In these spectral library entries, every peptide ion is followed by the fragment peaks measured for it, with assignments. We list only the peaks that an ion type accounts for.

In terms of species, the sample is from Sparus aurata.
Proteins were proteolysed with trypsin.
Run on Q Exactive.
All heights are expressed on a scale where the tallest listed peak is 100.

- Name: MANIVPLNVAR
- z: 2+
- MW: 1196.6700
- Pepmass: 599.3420
669.402  100 y(6)
317.127  40 b(3)
768.472  34 y(7)
402.216  18 a(4)
104.053  15 immonium M
200.139  14 int NI-28
203.084  11 b(2)
86.097  11 immonium L/I
175.090  9 a(2)
87.056  8 immonium N
299.170  8 int ANI
881.555  8 y(8)
430.211  7 b(4)
228.134  7 int NI
186.087  7 int AN
175.119  5 y(1)
995.596  5 y(9)
325.186  4 int PLN
652.376  4 y(6)-17
424.256  3 int NIVP
Match confidence: firm, 99%

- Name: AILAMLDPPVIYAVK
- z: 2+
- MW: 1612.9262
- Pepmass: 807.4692
886.541  100 y(8)
185.129  46 b(2)
298.213  40 b(3)
157.134  37 a(2)
369.250  32 b(4)
316.170  22 int LAM
407.265  22 int PPVI
1001.569  17 y(9)
641.366  17 int PPVIYA
1114.652  17 y(10)
480.283  16 y(4)
593.365  13 y(5)
136.076  12 immonium Y
147.113  12 y(1)
500.291  12 b(5)
294.181  10 int PPV
Match confidence: firm, 99%